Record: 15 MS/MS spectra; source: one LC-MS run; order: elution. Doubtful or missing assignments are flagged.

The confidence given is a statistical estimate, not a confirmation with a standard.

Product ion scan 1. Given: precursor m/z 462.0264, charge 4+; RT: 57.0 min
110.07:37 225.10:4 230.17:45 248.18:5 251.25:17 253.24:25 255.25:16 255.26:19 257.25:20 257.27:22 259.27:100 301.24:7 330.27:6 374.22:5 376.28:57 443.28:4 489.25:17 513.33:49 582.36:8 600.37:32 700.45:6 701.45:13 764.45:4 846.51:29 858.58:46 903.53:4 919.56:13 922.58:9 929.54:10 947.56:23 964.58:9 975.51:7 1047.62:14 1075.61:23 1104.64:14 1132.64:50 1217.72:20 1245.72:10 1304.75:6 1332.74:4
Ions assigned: 376.28 is y1, 513.33 is y2, 600.37 is y3, 374.22 is b2, 489.25 is b3, 846.51 is b4, 947.56 is b5, 1075.61 is b6, 1132.64 is b7, 1245.72 is b8, 1332.74 is b9, 582.36 is y3-H2O, 929.54 is b5-H2O, 919.56 is a5, 1047.62 is a6, 1104.64 is a7, 1217.72 is a8, 1304.75 is a9, 225.10 is int SH, 110.07 is Imm-H, 230.17 is cleaved tag
Candidates, best first:
#1 (tmt)-GSN(deam)K(tmt)TQGLSHK(tmt) [very high]
Modified residues: a TMT 6/10/11-plex tag on the N-terminus, deamidation on N3, a TMT 6/10/11-plex tag on K4 and a TMT 6/10/11-plex tag on K11 | Precursor neutral mass: 1844.076 Da

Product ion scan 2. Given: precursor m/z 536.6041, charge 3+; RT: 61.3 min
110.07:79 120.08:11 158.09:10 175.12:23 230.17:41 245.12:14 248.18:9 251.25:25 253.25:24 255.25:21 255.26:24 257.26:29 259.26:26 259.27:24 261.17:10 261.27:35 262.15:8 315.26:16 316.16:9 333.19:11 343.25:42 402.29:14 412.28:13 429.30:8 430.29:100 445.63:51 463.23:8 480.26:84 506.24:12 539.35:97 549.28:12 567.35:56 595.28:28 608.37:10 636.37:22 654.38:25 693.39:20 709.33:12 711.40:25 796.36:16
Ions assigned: 175.12 is y1, 262.15 is y2, 333.19 is y3, 480.26 is y4, 595.28 is y5, 709.33 is y6, 796.36 is y7, 343.25 is b1, 430.29 is b2, 567.35 is b3, 654.38 is b4, 711.40 is b5, 158.09 is y1-NH3, 245.12 is y2-NH3, 316.16 is y3-NH3, 463.23 is y4-NH3, 412.28 is b2-H2O, 636.37 is b4-H2O, 693.39 is b5-H2O, 315.26 is a1, 402.29 is a2, 539.35 is a3, 110.07 is Imm-H, 120.08 is Imm-F, 230.17 is cleaved tag
Candidates, best first:
#1 (tmt)-LSHSGTSNN(deam)FASR [very high]
Modified residues: a TMT 6/10/11-plex tag on the N-terminus and deamidation on N9 | Precursor neutral mass: 1606.790 Da

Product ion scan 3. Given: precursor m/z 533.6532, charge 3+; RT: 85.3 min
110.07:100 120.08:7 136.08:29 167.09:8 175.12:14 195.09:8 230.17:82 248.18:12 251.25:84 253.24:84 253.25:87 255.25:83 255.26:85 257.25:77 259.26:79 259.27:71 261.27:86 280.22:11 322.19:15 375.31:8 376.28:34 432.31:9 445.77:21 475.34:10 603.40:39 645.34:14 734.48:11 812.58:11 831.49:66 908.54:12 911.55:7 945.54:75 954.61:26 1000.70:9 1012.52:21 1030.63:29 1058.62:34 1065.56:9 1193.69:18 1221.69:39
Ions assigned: 175.12 is y1, 322.19 is y2, 645.34 is y5, 1012.52 is y9, 954.61 is b5, 120.08 is Imm-F, 230.17 is cleaved tag
Candidates, best first:
#1 (tmt)-K(tmt)PGVNPPEFR [moderate]
Precursor neutral mass: 1597.938 Da

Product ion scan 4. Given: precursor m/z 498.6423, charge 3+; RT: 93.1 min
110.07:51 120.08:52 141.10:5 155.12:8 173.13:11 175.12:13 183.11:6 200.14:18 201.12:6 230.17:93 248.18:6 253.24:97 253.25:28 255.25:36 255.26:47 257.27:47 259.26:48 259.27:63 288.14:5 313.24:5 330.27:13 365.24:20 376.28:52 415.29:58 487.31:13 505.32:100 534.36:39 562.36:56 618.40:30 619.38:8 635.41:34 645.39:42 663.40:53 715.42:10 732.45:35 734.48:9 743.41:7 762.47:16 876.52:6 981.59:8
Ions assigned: 376.28 is y1, 505.32 is y2, 618.40 is y3, 732.45 is y4, 415.29 is b2, 562.36 is b3, 663.40 is b4, 762.47 is b5, 876.52 is b6, 487.31 is y2-H2O, 715.42 is y4-NH3, 645.39 is b4-H2O, 330.27 is a1, 534.36 is a3, 635.41 is a4, 734.48 is a5, 173.13 is int TV-CO, 183.11 is int TV-H2O, 201.12 is int TV, 120.08 is Imm-F, 230.17 is cleaved tag
Candidates, best first:
#1 K(tmt)GFTVNIEK(tmt) [high]
Modified residues: a TMT 6/10/11-plex tag on K1 and a TMT 6/10/11-plex tag on K9 | Precursor neutral mass: 1492.905 Da

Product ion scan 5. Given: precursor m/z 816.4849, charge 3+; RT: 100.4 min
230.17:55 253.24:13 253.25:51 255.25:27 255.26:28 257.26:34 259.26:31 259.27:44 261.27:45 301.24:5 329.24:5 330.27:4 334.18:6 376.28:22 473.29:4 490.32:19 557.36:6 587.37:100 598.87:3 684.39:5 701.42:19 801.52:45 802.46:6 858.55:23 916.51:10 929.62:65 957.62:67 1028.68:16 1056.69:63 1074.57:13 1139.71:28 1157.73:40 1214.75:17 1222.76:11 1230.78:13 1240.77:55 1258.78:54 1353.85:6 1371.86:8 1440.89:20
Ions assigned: 376.28 is y1, 490.32 is y2, 587.37 is y3, 701.42 is y4, 802.46 is y5, 916.51 is y6, 1074.57 is y8, 329.24 is b1, 801.52 is b3, 858.55 is b4, 957.62 is b5, 1056.69 is b6, 1157.73 is b7, 1258.78 is b8, 1371.86 is b9, 473.29 is y2-NH3, 684.39 is y4-NH3, 1139.71 is b7-H2O, 1240.77 is b8-H2O, 1353.85 is b9-H2O, 1440.89 is b10-H2O, 301.24 is a1, 929.62 is a5, 1028.68 is a6, 1230.78 is a8, 230.17 is cleaved tag
Candidates, best first:
#1 (tmt)-VK(tmt)N(deam)GVVTTISANTNPNK(tmt) as its M+2 isotope [high]
Modified residues: a TMT 6/10/11-plex tag on the N-terminus, a TMT 6/10/11-plex tag on K2, deamidation on N3 and a TMT 6/10/11-plex tag on K17 | Precursor neutral mass: 2446.433 Da (M+2 peak)

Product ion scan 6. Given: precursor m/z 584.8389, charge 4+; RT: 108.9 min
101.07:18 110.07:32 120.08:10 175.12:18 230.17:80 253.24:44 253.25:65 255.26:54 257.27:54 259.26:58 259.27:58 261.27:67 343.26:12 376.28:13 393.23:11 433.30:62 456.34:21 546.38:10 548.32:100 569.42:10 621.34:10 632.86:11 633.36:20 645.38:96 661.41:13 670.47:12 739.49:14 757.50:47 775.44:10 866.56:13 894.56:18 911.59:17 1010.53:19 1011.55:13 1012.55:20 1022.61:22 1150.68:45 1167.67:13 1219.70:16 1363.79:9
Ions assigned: 376.28 is y1, 433.30 is y2, 548.32 is y3, 645.38 is y4, 343.26 is b1, 456.34 is b2, 569.42 is b3, 670.47 is b4, 757.50 is b5, 894.56 is b6, 1022.61 is b7, 1150.68 is b8, 632.86 is b9++, 1363.79 is b10, 739.49 is b5-H2O, 866.56 is a6, 101.07 is Imm-Q, 110.07 is Imm-H, 230.17 is cleaved tag
Candidates, best first:
#1 (tmt)-LILTSHQQNVQLSPN(deam)GK(tmt) [very high]
Modified residues: a TMT 6/10/11-plex tag on the N-terminus, deamidation on N15 and a TMT 6/10/11-plex tag on K17 | Precursor neutral mass: 2335.326 Da

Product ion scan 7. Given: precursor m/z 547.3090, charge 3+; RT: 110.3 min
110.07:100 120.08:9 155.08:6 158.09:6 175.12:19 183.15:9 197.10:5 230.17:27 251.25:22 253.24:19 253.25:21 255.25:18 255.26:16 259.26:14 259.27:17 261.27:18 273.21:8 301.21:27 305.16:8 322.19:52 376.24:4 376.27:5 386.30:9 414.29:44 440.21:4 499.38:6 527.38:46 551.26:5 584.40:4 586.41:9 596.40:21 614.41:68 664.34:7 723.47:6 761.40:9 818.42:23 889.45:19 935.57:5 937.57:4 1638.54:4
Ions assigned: 175.12 is y1, 322.19 is y2, 551.26 is y4, 664.34 is y5, 761.40 is y6, 818.42 is y7, 889.45 is y8, 301.21 is b1, 414.29 is b2, 527.38 is b3, 614.41 is b4, 376.24 is b5++, 158.09 is y1-NH3, 305.16 is y2-NH3, 596.40 is b4-H2O, 273.21 is a1, 386.30 is a2, 499.38 is a3, 586.41 is a4, 155.08 is int GP, 440.21 is int PLNN(deam), 110.07 is Imm-H, 120.08 is Imm-F, 230.17 is cleaved tag
Candidates, best first:
#1 (tmt)-ALLSHAGPLNN(deam)FR [very high]
Modified residues: a TMT 6/10/11-plex tag on the N-terminus and deamidation on N11 | Precursor neutral mass: 1638.905 Da

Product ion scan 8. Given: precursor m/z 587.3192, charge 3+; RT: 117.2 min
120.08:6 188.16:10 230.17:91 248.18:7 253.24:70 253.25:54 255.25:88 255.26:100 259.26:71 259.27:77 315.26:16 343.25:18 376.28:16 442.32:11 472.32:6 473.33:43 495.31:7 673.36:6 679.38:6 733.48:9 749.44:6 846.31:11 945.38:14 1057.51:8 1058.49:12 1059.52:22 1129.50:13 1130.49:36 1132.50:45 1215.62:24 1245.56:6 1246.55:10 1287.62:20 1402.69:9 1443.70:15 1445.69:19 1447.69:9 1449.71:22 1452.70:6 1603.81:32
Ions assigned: 376.28 is y1, 473.33 is y2, 343.25 is b1, 442.32 is b2, 749.44 is b5, 1287.62 is b10, 315.26 is a1, 230.17 is cleaved tag
Candidates, best first:
#1 (tmt)-LVSYGIAGC(cam)DPK(tmt) plus a sodium ion in place of a proton (+21.982 Da), site not determined [low]
Precursor neutral mass: 1758.936 Da

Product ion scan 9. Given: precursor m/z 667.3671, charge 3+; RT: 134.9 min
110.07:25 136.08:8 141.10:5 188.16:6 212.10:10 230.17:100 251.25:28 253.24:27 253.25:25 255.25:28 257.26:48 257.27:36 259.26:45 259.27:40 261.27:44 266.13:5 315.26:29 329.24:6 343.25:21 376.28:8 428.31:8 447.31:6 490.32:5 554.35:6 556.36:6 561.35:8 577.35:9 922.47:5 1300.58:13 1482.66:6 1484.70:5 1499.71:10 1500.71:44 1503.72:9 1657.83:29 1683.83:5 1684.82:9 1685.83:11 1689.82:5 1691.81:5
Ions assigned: 376.28 is y1, 490.32 is y2, 577.35 is y3, 1657.83 is y13, 343.25 is b1, 554.35 is b3, 315.26 is a1, 230.17 is cleaved tag
Candidates, best first:
#1 (tmt)-IPNIENVGFSTSNK(tmt), carrying a sodium ion in place of a proton (+21.982 Da) at an undetermined site [very low]
Precursor neutral mass: 1999.079 Da

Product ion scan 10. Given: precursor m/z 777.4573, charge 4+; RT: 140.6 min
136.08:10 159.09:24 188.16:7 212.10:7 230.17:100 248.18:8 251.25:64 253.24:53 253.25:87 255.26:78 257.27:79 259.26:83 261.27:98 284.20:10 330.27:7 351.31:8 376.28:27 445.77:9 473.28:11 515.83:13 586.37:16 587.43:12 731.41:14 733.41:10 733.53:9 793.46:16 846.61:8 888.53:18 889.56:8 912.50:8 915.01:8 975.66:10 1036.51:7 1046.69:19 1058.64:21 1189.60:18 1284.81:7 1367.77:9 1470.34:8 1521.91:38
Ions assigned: 376.28 is y1, 733.53 is y2, 846.61 is y3, 975.66 is y4, 1046.69 is y5, 1521.91 is y9, 587.43 is b1, 888.53 is b3, 473.28 is b4++, 1058.64 is b5, 586.37 is b6++, 1284.81 is b7, 793.46 is b10++, 284.20 is int GLL, 136.08 is Imm-Y, 159.09 is Imm-W, 230.17 is cleaved tag
Candidates, best first:
#1 (tmt)-K(tmt)WN(deam)GLLIEGDPTNYAELK(tmt)K(tmt) [very high]
Modified residues: a TMT 6/10/11-plex tag on the N-terminus, a TMT 6/10/11-plex tag on K1, deamidation on N3, a TMT 6/10/11-plex tag on K18 and a TMT 6/10/11-plex tag on K19 | Precursor neutral mass: 3105.800 Da

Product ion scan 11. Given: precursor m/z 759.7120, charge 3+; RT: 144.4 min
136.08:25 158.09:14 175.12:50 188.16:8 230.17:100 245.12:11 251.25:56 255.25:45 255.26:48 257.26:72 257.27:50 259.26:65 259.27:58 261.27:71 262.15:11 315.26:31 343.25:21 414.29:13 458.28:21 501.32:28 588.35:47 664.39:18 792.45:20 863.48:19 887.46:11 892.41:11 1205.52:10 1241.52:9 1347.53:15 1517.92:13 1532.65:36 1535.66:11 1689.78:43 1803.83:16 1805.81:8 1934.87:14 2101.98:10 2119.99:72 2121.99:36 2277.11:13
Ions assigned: 175.12 is y1, 262.15 is y2, 588.35 is y5, 1934.87 is y17, 343.25 is b1, 414.29 is b2, 501.32 is b3, 664.39 is b4, 792.45 is b5, 863.48 is b6, 1689.78 is b13, 1803.83 is b14, 158.09 is y1-NH3, 245.12 is y2-NH3, 892.41 is y8-NH3, 315.26 is a1, 2277.11 is precursor, 136.08 is Imm-Y, 230.17 is cleaved tag
Candidates, best first:
#1 (tmt)-IASYQALMTC(cam)PSDNVLSR with a sodium ion in place of a proton (+21.982 Da) (unlocalised) [high]
Precursor neutral mass: 2276.114 Da

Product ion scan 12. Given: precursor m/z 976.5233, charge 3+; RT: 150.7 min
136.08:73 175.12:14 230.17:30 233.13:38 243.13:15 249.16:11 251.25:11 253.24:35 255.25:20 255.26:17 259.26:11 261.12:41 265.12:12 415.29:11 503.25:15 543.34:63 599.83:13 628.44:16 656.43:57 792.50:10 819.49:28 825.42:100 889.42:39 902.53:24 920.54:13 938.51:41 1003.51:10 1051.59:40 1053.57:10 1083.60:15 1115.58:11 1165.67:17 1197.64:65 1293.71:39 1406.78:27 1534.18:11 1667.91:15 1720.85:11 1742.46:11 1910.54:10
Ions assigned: 175.12 is y1, 889.42 is y7, 1115.58 is y9, 415.29 is b2, 543.34 is b3, 656.43 is b4, 819.49 is b5, 920.54 is b6, 1083.60 is b7, 1197.64 is b8, 825.42 is y7-CH4SO, 938.51 is y8-CH4SO, 1051.59 is y9-CH4SO, 1293.71 is y11-CH4SO, 902.53 is b6-H2O, 628.44 is a4, 503.25 is int PYIE, 136.08 is Imm-Y, 230.17 is cleaved tag
Candidates, best first:
#1 K(tmt)GQLYTYNPYIEIIIPNM(ox)ENIR [high]
Modified residues: a TMT 6/10/11-plex tag on K1 and oxidation on M18 | Precursor neutral mass: 2926.548 Da

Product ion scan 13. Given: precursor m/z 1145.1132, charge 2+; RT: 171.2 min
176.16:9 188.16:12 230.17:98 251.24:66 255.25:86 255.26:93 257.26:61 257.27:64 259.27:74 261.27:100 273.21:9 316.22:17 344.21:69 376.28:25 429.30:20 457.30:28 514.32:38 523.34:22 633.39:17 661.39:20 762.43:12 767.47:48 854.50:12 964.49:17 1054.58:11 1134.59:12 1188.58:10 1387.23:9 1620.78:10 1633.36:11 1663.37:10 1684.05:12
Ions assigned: 376.28 is y1, 523.34 is y2, 767.47 is y4, 854.50 is y5, 1054.58 is y7, 344.21 is b1, 457.30 is b2, 514.32 is b3, 661.39 is b4, 762.43 is b5, 964.49 is b7, 1134.59 is b9, 316.22 is a1, 429.30 is a2, 633.39 is a4, 230.17 is cleaved tag
Candidates, best first:
#1 (tmt)-NLGFTSN(deam)GLTAESPFFK(tmt) [high]
Modified residues: a TMT 6/10/11-plex tag on the N-terminus, deamidation on N7 and a TMT 6/10/11-plex tag on K17 | Precursor neutral mass: 2288.212 Da

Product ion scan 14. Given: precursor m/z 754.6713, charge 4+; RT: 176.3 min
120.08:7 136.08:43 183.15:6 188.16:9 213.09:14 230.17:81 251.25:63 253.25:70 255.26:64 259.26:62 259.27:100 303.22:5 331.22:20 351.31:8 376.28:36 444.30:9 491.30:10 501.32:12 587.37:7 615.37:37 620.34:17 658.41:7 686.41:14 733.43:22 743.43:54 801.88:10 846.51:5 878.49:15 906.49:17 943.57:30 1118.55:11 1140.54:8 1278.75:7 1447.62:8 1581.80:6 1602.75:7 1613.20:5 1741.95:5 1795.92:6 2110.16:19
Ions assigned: 376.28 is y1, 491.30 is y2, 620.34 is y3, 733.43 is y4, 846.51 is y5, 943.57 is y6, 331.22 is b1, 444.30 is b2, 501.32 is b3, 615.37 is b4, 686.41 is b5, 743.43 is b6, 906.49 is b7, 1602.75 is b13, 303.22 is a1, 587.37 is a4, 658.41 is a5, 878.49 is a7, 120.08 is Imm-F, 136.08 is Imm-Y, 230.17 is cleaved tag
Candidates, best first:
#1 (tmt)-TIGNAGYPDFISDIK(tmt)PILEDK(tmt) with a sodium ion in place of a proton (+21.982 Da); the site is not settled [high]
Precursor neutral mass: 3014.656 Da

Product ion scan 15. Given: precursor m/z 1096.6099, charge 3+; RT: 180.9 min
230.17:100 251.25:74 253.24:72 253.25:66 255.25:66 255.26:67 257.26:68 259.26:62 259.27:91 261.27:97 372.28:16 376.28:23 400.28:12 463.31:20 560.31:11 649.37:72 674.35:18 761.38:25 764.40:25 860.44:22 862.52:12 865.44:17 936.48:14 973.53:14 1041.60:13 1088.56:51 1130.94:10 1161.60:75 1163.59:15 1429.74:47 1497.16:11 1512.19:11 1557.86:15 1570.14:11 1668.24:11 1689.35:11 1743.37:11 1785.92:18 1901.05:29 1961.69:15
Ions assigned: 376.28 is y1, 463.31 is y2, 649.37 is y4, 764.40 is y5, 865.44 is y6, 936.48 is y7, 1161.60 is y9, 400.28 is b2, 560.31 is b3, 674.35 is b4, 761.38 is b5, 860.44 is b6, 973.53 is b7, 1088.56 is b8, 1429.74 is b11, 1901.05 is b13, 372.28 is a2, 230.17 is cleaved tag
Candidates, best first:
#1 (tmt)-GIC(cam)NSVLDILDK(tmt)NLIPQATN(deam)GESK(tmt) [very high]
Modified residues: a TMT 6/10/11-plex tag on the N-terminus, carbamidomethylation on C3, a TMT 6/10/11-plex tag on K12, deamidation on N20 and a TMT 6/10/11-plex tag on K24 | Precursor neutral mass: 3286.808 Da

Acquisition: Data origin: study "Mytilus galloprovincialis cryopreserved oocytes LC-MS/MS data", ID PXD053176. Derived from Mytilus galloprovincialis. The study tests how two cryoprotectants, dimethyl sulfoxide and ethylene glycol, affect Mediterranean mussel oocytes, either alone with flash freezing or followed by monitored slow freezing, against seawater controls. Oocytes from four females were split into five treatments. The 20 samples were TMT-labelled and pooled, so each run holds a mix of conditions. The sample: material: oocytes; multiplexed conditions: seawater control, DMSO 1.5 M, ethylene glycol 1.5 M, each cryoprotectant with flash freezing or monitored slow freezing; fraction: 6. The protein sample was treated with trypsin for digestion. Acquired on LTQ Orbitrap Elite.